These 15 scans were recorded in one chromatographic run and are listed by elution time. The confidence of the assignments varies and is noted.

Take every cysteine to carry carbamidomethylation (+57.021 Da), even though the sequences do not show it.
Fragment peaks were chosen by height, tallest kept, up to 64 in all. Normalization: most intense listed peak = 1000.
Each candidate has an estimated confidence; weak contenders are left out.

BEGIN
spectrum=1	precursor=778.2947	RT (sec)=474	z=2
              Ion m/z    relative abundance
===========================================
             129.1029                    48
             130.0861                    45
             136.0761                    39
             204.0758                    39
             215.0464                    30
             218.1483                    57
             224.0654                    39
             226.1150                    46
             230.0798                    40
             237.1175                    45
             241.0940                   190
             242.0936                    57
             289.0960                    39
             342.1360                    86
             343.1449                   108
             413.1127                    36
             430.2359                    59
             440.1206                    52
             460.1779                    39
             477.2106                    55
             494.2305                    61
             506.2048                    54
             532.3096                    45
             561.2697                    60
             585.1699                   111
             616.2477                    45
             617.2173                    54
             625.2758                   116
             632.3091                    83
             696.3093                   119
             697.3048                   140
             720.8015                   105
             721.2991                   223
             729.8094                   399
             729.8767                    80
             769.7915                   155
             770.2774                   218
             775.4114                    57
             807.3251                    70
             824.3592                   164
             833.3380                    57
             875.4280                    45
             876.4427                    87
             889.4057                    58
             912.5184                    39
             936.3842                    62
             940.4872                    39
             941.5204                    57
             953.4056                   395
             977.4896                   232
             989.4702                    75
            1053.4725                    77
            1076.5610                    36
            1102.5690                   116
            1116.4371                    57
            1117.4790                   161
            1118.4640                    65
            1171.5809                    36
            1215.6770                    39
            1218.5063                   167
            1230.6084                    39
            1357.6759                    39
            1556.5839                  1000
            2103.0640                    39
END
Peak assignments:
218.1483: y2
494.2305: y4
625.2758: y5
696.3093: y6
824.3592: y7
953.4056: y8
477.2106: y8²⁺
440.1206: b4
129.1029: y1-H2O
130.0861: y1-NH3
561.2697: y5-CH4SO
632.3091: y6-CH4SO
807.3251: y7-NH3
936.3842: y8-NH3
241.0940: b3-H3PO4
342.1360: b4-H3PO4
585.1699: b5-H2O
833.3380: b8-H3PO4
769.7915: p-NH3²⁺
136.0761: imm(Y)
Best candidate: S[+79.9663]GNTYEQAMM[+15.9949]EAK, high / SGNT[+79.9663]YEQAMM[+15.9949]EAK, very low
Mods: phosphorylation on S1 and oxidation on M10
Elemental formula: C59H95N16O27PS2
Theoretical neutral mass: 1554.5732 Da
Matched intensity: 31%
Bond coverage: 7 of 12

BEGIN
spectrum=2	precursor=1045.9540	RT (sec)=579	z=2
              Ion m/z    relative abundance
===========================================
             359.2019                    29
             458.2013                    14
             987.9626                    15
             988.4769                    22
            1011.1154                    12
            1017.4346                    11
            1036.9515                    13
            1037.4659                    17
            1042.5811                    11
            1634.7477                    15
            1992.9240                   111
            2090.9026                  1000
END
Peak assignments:
359.2019: y3
458.2013: b4
1017.4346: b9
1634.7477: b15-H3PO4
1036.9515: p-H2O²⁺
2090.9026: p
Best candidate: GREDESTIEVQSFSS[+79.9663]PSR, low / GREDESTIEVQS[+79.9663]FSSPSR, very low / GREDESTIEVQSFS[+79.9663]SPSR, very low

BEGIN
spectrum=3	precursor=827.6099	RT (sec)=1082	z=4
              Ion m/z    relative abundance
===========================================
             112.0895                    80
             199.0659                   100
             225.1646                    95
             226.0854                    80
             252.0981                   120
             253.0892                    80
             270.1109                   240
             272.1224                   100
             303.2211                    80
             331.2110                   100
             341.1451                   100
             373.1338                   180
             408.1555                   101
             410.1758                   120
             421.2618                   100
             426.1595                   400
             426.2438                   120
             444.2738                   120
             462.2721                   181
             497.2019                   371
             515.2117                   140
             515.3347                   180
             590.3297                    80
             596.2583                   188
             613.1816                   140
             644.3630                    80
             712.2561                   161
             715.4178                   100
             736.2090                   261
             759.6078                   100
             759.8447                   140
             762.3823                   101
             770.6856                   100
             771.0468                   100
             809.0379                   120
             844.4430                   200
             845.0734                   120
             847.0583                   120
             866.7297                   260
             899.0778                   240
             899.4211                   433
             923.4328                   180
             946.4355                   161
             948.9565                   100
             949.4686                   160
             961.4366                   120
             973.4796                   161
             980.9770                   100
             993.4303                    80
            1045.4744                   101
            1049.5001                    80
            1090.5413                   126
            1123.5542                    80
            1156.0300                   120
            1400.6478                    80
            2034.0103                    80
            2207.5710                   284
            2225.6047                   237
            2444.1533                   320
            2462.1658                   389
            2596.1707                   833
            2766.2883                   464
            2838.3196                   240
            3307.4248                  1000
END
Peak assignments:
331.2110: y3
515.3347: y5
644.3630: y6
715.4178: y7
844.4430: y8
973.4796: y9
1400.6478: y13
980.9770: y18²⁺
1049.5001: y19²⁺
770.6856: y21³⁺
847.0583: y23³⁺
2596.1707: y24
899.0778: y25³⁺
2766.2883: y26
946.4355: y27³⁺
613.1816: b6
712.2561: b7
373.1338: b4-H3PO4
515.2117: b6-H3PO4
3307.4248: p
272.1224: internal-EAA
Best candidate: S[+79.9663]SSEAAVGDNPDHGM[+15.9949]ISRPSQDEEAEAIVGR, low / SSS[+79.9663]EAAVGDNPDHGM[+15.9949]ISRPSQDEEAEAIVGR, very low / SS[+79.9663]SEAAVGDNPDHGM[+15.9949]ISRPSQDEEAEAIVGR, very low

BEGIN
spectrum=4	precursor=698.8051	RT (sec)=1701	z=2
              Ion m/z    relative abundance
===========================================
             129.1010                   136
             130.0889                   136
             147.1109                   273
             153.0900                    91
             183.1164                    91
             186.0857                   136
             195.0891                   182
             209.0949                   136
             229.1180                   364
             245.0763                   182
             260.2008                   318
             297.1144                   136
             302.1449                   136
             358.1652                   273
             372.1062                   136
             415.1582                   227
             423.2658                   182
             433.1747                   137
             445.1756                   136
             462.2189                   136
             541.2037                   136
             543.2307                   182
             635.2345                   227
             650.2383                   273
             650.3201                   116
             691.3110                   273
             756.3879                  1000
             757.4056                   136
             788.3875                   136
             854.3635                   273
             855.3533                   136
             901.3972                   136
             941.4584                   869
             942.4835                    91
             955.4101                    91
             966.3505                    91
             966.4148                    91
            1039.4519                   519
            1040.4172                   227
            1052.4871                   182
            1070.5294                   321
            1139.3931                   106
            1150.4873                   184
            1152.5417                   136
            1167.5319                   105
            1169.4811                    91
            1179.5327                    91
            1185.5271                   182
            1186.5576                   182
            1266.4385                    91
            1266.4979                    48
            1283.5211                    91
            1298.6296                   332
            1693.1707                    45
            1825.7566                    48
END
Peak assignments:
147.1109: y1
260.2008: y2
423.2658: y3
691.3110: y5
854.3635: y6
1039.4519: y8
1283.5211: y10
229.1180: b2
358.1652: b3
543.2307: b5
129.1010: y1-H2O
756.3879: y6-H3PO4
941.4584: y8-H3PO4
1070.5294: y9-H3PO4
1150.4873: y9-H2O
1185.5271: y10-H3PO4
1266.4979: y10-NH3
1152.5417: b10-H3PO4
186.0857: internal-GQ
245.0763: internal-DE
Best candidate: LDEGQYS[+79.9663]TYIK, moderate / LDEGQYST[+79.9663]YIK, very low

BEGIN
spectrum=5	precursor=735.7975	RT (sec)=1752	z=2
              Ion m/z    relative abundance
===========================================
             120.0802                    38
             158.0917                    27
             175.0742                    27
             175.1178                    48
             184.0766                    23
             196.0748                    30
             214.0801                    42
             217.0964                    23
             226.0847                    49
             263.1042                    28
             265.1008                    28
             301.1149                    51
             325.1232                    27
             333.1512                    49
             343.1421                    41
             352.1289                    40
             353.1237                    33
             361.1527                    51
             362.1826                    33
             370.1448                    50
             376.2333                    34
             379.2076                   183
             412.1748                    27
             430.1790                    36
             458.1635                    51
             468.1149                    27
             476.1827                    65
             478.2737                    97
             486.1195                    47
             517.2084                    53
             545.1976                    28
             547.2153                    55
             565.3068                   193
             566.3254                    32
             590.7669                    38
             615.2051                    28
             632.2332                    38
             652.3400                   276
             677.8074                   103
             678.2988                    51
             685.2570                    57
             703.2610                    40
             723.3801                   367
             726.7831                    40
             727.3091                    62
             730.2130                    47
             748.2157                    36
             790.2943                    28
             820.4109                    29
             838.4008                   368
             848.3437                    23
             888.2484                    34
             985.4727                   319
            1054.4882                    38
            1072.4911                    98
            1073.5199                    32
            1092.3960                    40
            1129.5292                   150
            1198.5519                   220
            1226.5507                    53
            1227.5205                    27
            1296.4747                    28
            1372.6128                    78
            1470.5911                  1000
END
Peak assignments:
175.1178: y1
379.2076: y3
478.2737: y4
565.3068: y5
652.3400: y6
723.3801: y7
838.4008: y8
985.4727: y9
1072.4911: y10
1129.5292: y11
175.0742: b2
486.1195: b5
748.2157: b7
1092.3960: b11
1296.4747: b13
158.0917: y1-NH3
362.1826: y3-NH3
1054.4882: y10-H2O
1198.5519: y12-H3PO4
301.1149: b4-H3PO4
468.1149: b5-H2O
730.2130: b7-H2O
726.7831: p-H2O²⁺
1470.5911: p
263.1042: internal-FD
120.0802: imm(F)
Best candidate: SSS[+79.9663]GSFDASSVGFR, high
Mods: phosphorylation on S3
Elemental formula: C58H88N17O26P
Theoretical neutral mass: 1469.5824 Da
Matched intensity: 71%
Bond coverage: 11 of 13

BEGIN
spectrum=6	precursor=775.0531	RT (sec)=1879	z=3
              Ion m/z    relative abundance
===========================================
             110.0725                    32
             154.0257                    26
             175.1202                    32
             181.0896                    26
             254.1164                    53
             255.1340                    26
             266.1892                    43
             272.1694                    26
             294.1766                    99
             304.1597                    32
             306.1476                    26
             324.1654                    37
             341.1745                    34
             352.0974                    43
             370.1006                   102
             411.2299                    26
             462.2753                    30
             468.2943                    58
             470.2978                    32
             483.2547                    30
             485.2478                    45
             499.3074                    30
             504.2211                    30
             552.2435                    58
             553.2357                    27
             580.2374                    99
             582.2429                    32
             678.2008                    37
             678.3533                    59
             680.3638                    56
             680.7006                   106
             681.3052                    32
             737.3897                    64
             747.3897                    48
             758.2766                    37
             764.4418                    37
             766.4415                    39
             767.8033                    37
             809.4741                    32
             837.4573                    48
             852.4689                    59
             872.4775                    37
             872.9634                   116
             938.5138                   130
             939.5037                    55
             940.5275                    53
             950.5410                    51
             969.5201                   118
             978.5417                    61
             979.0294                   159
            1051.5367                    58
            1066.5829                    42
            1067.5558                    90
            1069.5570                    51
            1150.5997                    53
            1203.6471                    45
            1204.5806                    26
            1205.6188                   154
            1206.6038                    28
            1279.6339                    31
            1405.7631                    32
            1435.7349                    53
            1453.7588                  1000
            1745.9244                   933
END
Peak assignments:
175.1202: y1
272.1694: y2
468.2943: y4
764.4418: y8
938.5138: y10
1066.5829: y11
872.4775: y18²⁺
370.1006: b3
580.2374: b5
737.3897: y15-NH3²⁺
1069.5570: y22-H2O²⁺
352.0974: b3-H2O
552.2435: a5
110.0725: imm(H)
Best candidate: S[+79.9663]TTPIPGVSSLHQSSGPAAPVPR, low / STT[+79.9663]PIPGVSSLHQSSGPAAPVPR, very low / ST[+79.9663]TPIPGVSSLHQSSGPAAPVPR, very low

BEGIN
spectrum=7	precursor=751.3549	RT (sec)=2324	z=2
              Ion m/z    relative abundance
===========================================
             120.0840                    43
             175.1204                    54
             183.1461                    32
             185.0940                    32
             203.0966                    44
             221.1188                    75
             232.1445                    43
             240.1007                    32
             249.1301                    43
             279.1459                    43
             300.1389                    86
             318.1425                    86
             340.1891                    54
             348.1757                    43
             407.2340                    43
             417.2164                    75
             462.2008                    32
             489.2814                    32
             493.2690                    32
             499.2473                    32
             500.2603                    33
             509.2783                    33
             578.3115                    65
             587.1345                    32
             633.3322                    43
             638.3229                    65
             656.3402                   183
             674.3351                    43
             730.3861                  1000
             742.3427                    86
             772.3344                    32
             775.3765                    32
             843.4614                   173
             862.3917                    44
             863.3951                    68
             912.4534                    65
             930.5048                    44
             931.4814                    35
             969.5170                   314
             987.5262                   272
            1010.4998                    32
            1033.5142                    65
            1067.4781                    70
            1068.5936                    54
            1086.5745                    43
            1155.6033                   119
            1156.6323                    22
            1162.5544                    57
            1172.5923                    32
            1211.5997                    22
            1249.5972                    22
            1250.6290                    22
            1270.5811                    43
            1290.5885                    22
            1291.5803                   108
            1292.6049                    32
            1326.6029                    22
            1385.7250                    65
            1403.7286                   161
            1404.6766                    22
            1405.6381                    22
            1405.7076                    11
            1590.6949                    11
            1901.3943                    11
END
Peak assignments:
175.1204: y1
232.1445: y2
489.2814: y5
633.3322: y7
730.3861: y8
843.4614: y9
930.5048: y10
987.5262: y11
1086.5745: y12
772.3344: b7
1270.5811: b13
969.5170: y11-H2O
1068.5936: y12-H2O
1155.6033: y13-H3PO4
578.3115: y13-H3PO4²⁺
318.1425: b3-H3PO4
417.2164: b4-H3PO4
1172.5923: b13-H3PO4
742.3427: p-H2O²⁺
185.0940: internal-PS
Best candidate: FTS[+79.9663]VGSLPSGGLSGR, very high
Mods: phosphorylation on S3
Elemental formula: C61H101N18O24P
Theoretical neutral mass: 1500.6974 Da
Matched intensity: 56%
Bond coverage: 9 of 14

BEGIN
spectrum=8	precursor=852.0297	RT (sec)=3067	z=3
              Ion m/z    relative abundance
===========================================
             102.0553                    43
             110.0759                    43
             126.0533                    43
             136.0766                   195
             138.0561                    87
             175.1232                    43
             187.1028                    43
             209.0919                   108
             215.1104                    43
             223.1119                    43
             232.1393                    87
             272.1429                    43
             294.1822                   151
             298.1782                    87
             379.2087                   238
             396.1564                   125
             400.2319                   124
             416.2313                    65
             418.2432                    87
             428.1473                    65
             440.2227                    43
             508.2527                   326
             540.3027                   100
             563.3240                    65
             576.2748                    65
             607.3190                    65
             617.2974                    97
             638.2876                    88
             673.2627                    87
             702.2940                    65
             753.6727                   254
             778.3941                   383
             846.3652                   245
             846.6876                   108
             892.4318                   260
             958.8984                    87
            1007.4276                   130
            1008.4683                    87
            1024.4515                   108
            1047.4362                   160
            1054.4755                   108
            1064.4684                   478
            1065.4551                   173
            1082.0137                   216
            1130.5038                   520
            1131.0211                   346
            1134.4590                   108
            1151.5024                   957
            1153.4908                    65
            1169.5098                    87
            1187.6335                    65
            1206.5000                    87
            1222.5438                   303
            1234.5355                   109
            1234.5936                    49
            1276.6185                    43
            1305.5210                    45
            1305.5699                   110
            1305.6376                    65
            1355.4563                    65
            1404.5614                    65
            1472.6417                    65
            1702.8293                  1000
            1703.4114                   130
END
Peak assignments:
232.1393: y2
379.2087: y3
508.2527: y4
607.3190: y5
778.3941: y7
892.4318: y8
1064.4684: y10
1151.5024: y11
1222.5438: y12
1472.6417: y14
958.8984: y18²⁺
396.1564: b3
638.2876: b5
215.1104: y2-NH3
1047.4362: y10-NH3
1134.4590: y11-NH3
298.1782: b3-H3PO4
540.3027: b5-H3PO4
1234.5355: b11-H3PO4
1305.5699: b12-H3PO4
846.3652: p-NH3³⁺
102.0553: imm(E)
136.0766: imm(Y)
Best candidate: TLT[+79.9663]LETNNDSYASGDNGNVEFGR, moderate / T[+79.9663]LTLETNNDSYASGDNGNVEFGR, very low

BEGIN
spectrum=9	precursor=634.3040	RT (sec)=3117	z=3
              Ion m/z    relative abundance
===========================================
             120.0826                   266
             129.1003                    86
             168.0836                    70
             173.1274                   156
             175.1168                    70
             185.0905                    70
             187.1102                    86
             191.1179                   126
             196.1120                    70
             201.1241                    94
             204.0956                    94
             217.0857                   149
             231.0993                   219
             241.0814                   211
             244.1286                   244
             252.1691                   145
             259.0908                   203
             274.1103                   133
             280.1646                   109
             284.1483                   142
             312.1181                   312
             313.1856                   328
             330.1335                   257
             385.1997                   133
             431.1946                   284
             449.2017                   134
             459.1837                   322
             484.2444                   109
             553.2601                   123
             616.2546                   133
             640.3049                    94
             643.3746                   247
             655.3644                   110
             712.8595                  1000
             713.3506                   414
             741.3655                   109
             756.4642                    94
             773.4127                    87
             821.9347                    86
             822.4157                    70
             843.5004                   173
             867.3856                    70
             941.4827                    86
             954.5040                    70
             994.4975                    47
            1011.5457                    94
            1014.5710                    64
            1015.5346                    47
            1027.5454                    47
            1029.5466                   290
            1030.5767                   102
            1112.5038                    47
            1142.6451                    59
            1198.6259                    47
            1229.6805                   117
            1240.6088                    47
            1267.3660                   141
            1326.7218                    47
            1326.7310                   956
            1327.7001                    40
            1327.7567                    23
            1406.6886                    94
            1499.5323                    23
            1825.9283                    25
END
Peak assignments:
640.3049: y5
741.3655: y6
941.4827: y8
1240.6088: y11
712.8595: y13²⁺
259.0908: b2
330.1335: b3
313.1856: y3-H3PO4
643.3746: y6-H3PO4
756.4642: y7-H3PO4
843.5004: y8-H3PO4
1029.5466: y10-H3PO4
1142.6451: y11-H3PO4
1229.6805: y12-H3PO4
1326.7218: y13-H3PO4
1406.6886: y13-H2O
241.0814: b2-H2O
312.1181: b3-H2O
459.1837: b4-H2O
231.0993: a2
201.1241: internal-SL
484.2444: internal-PSLGE
120.0826: imm(F)
Best candidate: EEAFPSLGESLTTKPS[+79.9663]K, high
Mods: phosphorylation on S16
Elemental formula: C80H130N19O32P
Theoretical neutral mass: 1899.8867 Da
Matched intensity: 48%
Bond coverage: 7 of 16

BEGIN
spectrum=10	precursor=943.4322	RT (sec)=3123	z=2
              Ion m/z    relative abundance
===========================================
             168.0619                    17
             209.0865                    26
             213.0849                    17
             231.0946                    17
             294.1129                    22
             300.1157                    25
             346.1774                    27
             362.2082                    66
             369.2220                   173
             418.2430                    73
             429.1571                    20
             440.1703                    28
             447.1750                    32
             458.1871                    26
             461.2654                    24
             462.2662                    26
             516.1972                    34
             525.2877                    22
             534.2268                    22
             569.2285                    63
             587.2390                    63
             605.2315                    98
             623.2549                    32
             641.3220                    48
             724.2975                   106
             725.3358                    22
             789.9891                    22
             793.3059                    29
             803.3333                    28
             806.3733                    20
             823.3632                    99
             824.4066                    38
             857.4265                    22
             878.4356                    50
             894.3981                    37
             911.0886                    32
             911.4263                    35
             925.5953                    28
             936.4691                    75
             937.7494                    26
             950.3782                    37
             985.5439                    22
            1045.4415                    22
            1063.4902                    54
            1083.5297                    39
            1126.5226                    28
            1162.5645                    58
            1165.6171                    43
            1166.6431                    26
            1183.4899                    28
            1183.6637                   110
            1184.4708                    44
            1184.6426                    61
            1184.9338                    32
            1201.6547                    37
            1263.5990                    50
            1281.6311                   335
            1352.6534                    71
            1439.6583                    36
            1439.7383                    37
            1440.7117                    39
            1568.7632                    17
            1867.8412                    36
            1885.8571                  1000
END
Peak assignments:
369.2220: y3
623.2549: y5
724.2975: y6
823.3632: y7
936.4691: y8
1083.5297: y9
1281.6311: y11
641.3220: y11²⁺
1352.6534: y12
1568.7632: y14
447.1750: b4
605.2315: b6
803.3333: b8
1063.4902: b10
1162.5645: b11
1263.5990: b12
525.2877: y5-H3PO4
985.5439: y9-H3PO4
1183.6637: y11-H3PO4
300.1157: b3-H2O
429.1571: b4-H2O
516.1972: b5-H2O
587.2390: b6-H2O
1885.8571: p
346.1774: internal-PTF
362.2082: internal-TFL
Best candidate: STEESAPTFLVTSS[+79.9663]PPR, high / STEESAPTFLVTS[+79.9663]SPPR, very low
Mods: phosphorylation on S14
Elemental formula: C78H125N20O32P
Theoretical neutral mass: 1884.8506 Da
Matched intensity: 69%
Bond coverage: 10 of 16

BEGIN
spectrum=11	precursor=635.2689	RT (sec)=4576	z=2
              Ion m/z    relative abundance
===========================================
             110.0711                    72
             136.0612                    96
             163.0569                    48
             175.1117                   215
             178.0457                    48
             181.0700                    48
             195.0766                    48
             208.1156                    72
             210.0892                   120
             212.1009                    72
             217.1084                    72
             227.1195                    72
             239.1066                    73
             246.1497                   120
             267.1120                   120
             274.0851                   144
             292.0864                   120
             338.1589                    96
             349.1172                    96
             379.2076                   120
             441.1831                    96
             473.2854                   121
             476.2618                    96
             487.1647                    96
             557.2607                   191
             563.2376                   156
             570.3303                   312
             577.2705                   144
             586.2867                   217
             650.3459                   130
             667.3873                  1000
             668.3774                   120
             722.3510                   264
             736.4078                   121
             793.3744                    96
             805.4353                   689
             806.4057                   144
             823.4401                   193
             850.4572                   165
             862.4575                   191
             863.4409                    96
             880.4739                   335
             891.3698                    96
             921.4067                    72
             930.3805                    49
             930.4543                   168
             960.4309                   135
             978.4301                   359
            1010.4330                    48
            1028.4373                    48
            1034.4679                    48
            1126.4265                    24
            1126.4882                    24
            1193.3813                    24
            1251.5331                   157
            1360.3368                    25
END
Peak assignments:
246.1497: y2
473.2854: y4
570.3303: y5
667.3873: y6
921.4067: y8
978.4301: y9
563.2376: y10²⁺
349.1172: b4
650.3459: y6-NH3
736.4078: y7-H3PO4
823.4401: y8-H3PO4
880.4739: y9-H3PO4
960.4309: y9-H2O
274.0851: b3-H2O
586.2867: p-H3PO4²⁺
212.1009: internal-PN
Best candidate: GSM[+15.9949]GSS[+79.9663]PPNLAR, very high
Mods: oxidation on M3 and phosphorylation on S6
Elemental formula: C47H81N16O21PS
Theoretical neutral mass: 1268.5221 Da
Matched intensity: 44%
Bond coverage: 7 of 11

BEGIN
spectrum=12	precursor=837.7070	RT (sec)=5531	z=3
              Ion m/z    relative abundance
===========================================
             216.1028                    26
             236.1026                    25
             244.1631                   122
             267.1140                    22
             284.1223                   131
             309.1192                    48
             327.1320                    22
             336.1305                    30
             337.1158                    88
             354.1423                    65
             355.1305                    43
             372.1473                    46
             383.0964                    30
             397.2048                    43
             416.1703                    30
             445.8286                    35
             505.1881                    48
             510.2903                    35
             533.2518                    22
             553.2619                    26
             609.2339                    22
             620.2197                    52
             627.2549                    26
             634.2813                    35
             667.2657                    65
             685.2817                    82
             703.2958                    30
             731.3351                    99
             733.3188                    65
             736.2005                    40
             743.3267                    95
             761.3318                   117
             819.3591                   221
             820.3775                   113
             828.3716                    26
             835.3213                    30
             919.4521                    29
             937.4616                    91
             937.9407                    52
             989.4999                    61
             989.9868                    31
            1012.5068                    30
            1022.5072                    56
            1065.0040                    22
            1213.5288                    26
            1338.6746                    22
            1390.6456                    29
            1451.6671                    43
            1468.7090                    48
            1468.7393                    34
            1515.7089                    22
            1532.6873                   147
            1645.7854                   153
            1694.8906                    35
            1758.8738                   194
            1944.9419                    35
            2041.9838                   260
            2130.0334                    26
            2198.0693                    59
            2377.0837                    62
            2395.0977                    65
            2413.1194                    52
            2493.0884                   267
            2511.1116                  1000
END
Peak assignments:
244.1631: y2
634.2813: y5
1390.6456: y11
731.3351: y12²⁺
1532.6873: y13
1645.7854: y14
1758.8738: y15
937.4616: y16²⁺
1944.9419: y17
2041.9838: y18
1065.0040: y19²⁺
383.0964: b3
1468.7090: y13-CH4SO
1012.5068: y18-H2O²⁺
2198.0693: y20-H3PO4
372.1473: b4-H3PO4
620.2197: b6-H2O
2511.1116: p
284.1223: internal-PAD
397.2048: internal-PADL
510.2903: internal-PADLL
Best candidate: QSS[+79.9663]SPADLLAAINEREDEM[+15.9949]NPK, low / QS[+79.9663]SSPADLLAAINEREDEM[+15.9949]NPK, very low / QSSS[+79.9663]PADLLAAINEREDEM[+15.9949]NPK, very low

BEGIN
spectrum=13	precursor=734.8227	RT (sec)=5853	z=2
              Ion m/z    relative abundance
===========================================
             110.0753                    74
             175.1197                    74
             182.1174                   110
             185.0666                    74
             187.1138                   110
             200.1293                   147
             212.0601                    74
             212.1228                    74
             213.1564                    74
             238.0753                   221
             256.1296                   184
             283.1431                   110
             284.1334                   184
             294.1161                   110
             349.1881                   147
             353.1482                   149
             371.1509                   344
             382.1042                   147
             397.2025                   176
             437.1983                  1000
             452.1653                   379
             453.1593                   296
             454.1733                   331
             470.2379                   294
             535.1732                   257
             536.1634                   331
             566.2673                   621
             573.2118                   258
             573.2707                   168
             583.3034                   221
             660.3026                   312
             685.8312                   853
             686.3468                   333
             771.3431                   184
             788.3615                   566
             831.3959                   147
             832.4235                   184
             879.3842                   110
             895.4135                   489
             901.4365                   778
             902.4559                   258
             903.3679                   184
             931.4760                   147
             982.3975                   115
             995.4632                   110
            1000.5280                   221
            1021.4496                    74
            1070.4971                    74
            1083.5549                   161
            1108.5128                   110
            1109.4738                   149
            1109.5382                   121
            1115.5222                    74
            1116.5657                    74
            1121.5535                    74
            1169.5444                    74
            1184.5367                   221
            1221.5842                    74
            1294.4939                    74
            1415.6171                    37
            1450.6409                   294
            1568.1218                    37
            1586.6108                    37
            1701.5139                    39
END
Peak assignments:
175.1197: y1
349.1881: y3
573.2707: y5
660.3026: y6
788.3615: y7
901.4365: y8
1000.5280: y9
1115.5222: y10
771.3431: y7-NH3
256.1296: b3-H3PO4
371.1509: b4-H3PO4
583.3034: b6-H3PO4
1109.5382: b11-H3PO4
685.8312: p-H3PO4²⁺
Best candidate: S[+79.9663]VSDVIQSSHSSR, moderate / SVS[+79.9663]DVIQSSHSSR, very low

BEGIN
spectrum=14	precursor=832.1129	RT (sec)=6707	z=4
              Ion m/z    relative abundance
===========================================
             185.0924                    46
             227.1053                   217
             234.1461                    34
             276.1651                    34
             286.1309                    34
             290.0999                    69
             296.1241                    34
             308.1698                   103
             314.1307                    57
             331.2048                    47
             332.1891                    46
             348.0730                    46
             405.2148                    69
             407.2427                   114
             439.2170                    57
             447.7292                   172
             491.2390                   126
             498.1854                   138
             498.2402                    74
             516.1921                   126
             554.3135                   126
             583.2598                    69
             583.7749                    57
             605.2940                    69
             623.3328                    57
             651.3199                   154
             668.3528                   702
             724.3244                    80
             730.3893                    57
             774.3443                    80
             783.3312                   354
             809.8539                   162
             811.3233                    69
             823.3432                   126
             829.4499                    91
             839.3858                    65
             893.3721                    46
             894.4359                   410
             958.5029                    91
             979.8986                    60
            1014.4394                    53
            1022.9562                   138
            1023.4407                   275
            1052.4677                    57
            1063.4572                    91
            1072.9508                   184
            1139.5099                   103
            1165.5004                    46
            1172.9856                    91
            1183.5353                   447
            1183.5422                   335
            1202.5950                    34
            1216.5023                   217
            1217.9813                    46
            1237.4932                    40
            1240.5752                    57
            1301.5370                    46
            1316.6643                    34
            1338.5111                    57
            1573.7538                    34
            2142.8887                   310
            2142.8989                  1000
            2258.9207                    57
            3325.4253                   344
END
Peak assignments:
234.1461: y2
979.8986: y17²⁺
1023.4407: y18²⁺
2142.8887: y19
1172.9856: y21²⁺
1216.5023: y22²⁺
811.3233: y22³⁺
308.1698: b3
407.2427: b4
554.3135: b5
668.3528: b6
894.4359: b8
447.7292: b8²⁺
491.2390: b9²⁺
1183.5353: b11
730.3893: y7-H3PO4
829.4499: y8-H3PO4
958.5029: y9-H3PO4
1022.9562: y19-H3PO4²⁺
1063.4572: y19-NH3²⁺
651.3199: b6-NH3
439.2170: b8-NH3²⁺
583.2598: b11-H2O²⁺
3325.4253: p
185.0924: internal-PS
227.1053: internal-PE
290.0999: internal-SSD
516.1921: internal-PESSD
Best candidate: AVHVFNPESSDPSSSNQQNEDEVSSRS[+79.9663]PSK, low / AVHVFNPESSDPSSSNQQNEDEVS[+79.9663]SRSPSK, very low / AVHVFNPESSDPSSSNQQNEDEVSS[+79.9663]RSPSK, very low

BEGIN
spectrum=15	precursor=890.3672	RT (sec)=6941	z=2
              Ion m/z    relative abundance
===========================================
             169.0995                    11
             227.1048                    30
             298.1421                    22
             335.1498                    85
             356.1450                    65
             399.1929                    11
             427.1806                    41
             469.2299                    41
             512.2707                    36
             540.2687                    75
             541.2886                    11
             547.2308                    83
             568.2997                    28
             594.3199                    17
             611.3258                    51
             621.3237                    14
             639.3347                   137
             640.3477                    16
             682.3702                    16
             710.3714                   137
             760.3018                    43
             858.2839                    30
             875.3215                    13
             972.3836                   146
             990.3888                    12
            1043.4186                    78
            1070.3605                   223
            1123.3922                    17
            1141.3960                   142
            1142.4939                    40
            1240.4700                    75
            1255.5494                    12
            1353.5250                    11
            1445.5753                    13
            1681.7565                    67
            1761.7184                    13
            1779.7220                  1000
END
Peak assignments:
335.1498: y2
547.2308: y4
858.2839: y7
1070.3605: y9
1141.3960: y10
1240.4700: y11
169.0995: b2
298.1421: b3
427.1806: b4
540.2687: b5
639.3347: b6
710.3714: b7
1445.5753: b14
760.3018: y7-H3PO4
875.3215: y8-H3PO4
972.3836: y9-H3PO4
1043.4186: y10-H3PO4
1123.3922: y10-H2O
1142.4939: y11-H3PO4
621.3237: b6-H2O
512.2707: a5
1779.7220: p
227.1048: internal-PE
356.1450: internal-PEE
469.2299: internal-PEEL
568.2997: internal-PEELV
Best candidate: APEELVAPDSGS[+79.9663]PDCR, moderate / APEELVAPDS[+79.9663]GSPDCR, very low

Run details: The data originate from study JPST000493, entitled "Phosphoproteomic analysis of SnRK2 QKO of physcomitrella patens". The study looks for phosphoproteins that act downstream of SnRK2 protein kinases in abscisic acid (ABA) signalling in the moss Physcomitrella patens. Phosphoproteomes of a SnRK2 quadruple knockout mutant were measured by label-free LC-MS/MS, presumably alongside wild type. Experimental condition: organism: Physcomitrella patens. Digestion of the proteins employed trypsin. Instrument for these spectra: TripleTOF 5600.